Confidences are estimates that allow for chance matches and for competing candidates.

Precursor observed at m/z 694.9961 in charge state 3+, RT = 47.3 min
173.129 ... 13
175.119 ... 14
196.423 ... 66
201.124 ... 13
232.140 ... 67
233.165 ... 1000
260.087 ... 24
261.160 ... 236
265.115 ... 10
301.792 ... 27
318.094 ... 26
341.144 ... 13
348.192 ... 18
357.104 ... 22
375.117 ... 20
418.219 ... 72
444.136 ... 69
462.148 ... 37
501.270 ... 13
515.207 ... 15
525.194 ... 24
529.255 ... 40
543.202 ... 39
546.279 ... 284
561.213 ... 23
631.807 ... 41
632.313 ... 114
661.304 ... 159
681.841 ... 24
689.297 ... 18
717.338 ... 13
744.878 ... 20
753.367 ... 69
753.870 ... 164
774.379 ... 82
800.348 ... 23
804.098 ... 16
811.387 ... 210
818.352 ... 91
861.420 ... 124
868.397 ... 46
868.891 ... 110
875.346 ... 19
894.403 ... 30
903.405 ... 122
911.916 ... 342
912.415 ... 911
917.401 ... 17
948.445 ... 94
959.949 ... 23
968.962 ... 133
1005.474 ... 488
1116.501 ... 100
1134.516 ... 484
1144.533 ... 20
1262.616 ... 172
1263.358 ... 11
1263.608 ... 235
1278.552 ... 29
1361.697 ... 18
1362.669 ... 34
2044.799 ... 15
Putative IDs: {"FLSDDGSVKEGSSLDQWGR": "firm, 99%"}
Modifications: none; Formula: C89H135N25O33; Monoisotopic mass: 2081.9654 Da; Error: +0.5 ppm; Matched intensity: 62%; Backbone bonds with an ion: 15 of 18; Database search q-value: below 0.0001; Measured neutral mass: 2081.966 Da; Stretches of unproven order: F1-L2, G6-S7
Fragment matches:
175.119: y1
232.140: y2
418.219: y3
546.279: y4
661.304: y5
774.379: y6
861.420: y7
948.445: y8
1005.474: y9
1134.516: y10
1262.616: y11
631.807: y11^2+
1361.697: y12
753.367: y14^2+
868.397: y16^2+
911.916: y17^2+
261.160: b2
348.192: b3
529.255: y4-NH3
1116.501: y10-H2O
903.405: y17-NH3^2+
959.949: y18-NH3^2+
233.165: a2
173.129: int(LS-CO)
201.124: int(LS)
260.087: int(DGS)
318.094: int(SDD)
375.117: int(SDDG)

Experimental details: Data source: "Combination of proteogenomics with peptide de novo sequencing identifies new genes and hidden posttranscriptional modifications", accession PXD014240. The sample was taken from Sordaria macrospora. The sample: strain: R19027 (wild type); genotype: wild type; genome: PRJNA391581; material: mycelium; time: 7 days; medium: BMM liquid medium; method: trypsin digestion, pH 8. enzyme=trypsin.